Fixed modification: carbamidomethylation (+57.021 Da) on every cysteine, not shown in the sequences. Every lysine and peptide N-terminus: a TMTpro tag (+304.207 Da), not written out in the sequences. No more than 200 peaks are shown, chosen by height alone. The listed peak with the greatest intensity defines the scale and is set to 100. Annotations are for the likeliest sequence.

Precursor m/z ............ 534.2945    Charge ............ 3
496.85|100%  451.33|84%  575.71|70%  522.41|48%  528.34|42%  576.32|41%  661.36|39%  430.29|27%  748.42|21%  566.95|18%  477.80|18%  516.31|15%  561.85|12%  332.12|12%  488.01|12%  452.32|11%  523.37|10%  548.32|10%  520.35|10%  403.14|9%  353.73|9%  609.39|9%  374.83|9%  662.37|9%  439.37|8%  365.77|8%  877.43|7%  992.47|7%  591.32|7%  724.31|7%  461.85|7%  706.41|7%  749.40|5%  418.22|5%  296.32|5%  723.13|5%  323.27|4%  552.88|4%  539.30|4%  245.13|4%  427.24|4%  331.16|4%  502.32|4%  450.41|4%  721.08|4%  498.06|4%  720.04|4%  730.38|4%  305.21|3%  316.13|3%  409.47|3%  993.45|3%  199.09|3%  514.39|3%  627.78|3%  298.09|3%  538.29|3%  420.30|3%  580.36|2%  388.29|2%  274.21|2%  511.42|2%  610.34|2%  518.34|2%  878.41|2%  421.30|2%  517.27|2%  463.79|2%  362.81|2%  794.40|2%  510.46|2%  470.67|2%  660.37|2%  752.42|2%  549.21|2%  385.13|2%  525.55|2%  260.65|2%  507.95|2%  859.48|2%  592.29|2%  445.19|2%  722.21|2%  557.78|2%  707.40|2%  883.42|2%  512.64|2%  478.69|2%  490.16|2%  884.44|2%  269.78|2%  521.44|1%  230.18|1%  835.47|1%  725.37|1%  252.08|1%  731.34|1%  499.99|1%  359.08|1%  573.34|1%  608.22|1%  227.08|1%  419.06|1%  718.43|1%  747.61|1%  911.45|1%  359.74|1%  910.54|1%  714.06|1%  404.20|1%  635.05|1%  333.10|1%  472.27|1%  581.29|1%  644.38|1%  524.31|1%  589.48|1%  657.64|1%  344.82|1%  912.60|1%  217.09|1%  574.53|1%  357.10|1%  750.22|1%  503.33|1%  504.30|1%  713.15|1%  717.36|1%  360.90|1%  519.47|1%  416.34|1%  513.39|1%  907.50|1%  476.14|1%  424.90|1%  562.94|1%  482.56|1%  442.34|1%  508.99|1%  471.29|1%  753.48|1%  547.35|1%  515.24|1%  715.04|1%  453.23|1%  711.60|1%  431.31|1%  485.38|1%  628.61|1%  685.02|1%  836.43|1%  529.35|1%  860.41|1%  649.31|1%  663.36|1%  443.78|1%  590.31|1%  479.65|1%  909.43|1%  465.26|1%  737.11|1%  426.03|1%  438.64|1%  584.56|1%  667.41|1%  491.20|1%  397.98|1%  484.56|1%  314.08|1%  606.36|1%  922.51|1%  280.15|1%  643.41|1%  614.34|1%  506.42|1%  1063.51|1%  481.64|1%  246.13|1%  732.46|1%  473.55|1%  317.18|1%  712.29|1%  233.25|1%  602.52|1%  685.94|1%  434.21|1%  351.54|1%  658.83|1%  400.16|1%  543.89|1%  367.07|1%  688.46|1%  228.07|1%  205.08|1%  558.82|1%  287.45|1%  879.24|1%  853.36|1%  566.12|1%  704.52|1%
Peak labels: 451.33 = y1; 538.29 = y2; 609.39 = y3; 362.81 = y4^2+; 427.24 = y5^2+; 420.30 = b1; 548.32 = b2; 661.36 = b3; 748.42 = b4; 374.83 = b4^2+; 877.43 = b5; 439.37 = b5^2+; 992.47 = b6; 496.85 = b6^2+; 575.71 = b8^2+; 706.41 = y4-H2O; 353.73 = y4-H2O^2+; 730.38 = b4-H2O; 430.29 = b5-H2O^2+; 488.01 = b6-H2O^2+; 566.95 = b8-H2O^2+; 520.35 = a2 or y2-H2O; 528.34 = precursor-H2O^3+; 452.32 = y1 isotope; 549.21 = b2 isotope; 610.34 = y3 isotope; 662.37 = b3 isotope; 707.40 = y4-H2O isotope; 731.34 = b4-H2O isotope; 749.40 = b4 isotope; 878.41 = b5 isotope; 993.45 = b6 isotope
Peptide matches:
- DQLSEDASK - confident
Modified residues: only the fixed ones; Formula: C55[13C]14H115N13[15N]4O25; Backbone bonds with an ion: 8 of 8; Precursor neutral mass: 1599.862 Da

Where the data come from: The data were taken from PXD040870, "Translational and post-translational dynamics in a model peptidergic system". The biological material was derived from Rattus norvegicus. Experimental condition: strain: Sprague Dawley; material: supraoptic nucleus (neuronal cell bodies); group: treatments mixed within TMT plex: control and 48 h water deprivation; fraction: 12. The proteins underwent trypsin digestion. Fragment spectra were generated by CID and measured on Orbitrap Fusion Lumos. Fragment tolerance: 0.5 m/z.